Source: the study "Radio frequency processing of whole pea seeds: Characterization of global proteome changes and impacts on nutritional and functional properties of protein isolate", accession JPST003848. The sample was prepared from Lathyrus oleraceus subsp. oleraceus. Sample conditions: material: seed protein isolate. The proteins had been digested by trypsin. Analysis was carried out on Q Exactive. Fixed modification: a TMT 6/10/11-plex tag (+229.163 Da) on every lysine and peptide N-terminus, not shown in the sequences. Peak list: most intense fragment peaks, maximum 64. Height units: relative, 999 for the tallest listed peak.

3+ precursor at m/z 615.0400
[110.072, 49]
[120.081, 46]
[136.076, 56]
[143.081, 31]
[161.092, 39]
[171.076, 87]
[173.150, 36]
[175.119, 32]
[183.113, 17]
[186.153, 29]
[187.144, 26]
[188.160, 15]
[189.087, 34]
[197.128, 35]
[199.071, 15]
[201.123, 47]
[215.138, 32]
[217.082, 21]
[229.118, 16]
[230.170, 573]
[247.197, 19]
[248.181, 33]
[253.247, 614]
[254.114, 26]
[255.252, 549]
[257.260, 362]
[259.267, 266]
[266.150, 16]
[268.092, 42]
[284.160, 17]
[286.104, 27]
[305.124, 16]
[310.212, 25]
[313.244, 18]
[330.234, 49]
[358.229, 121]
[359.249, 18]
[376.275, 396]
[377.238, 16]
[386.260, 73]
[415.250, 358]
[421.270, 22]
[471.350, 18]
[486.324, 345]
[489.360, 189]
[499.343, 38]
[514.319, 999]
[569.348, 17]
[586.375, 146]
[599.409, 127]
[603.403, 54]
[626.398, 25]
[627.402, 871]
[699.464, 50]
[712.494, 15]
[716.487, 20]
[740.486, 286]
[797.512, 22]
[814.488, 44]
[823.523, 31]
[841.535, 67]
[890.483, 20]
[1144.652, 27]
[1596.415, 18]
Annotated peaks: no assignments
Top candidate: unknown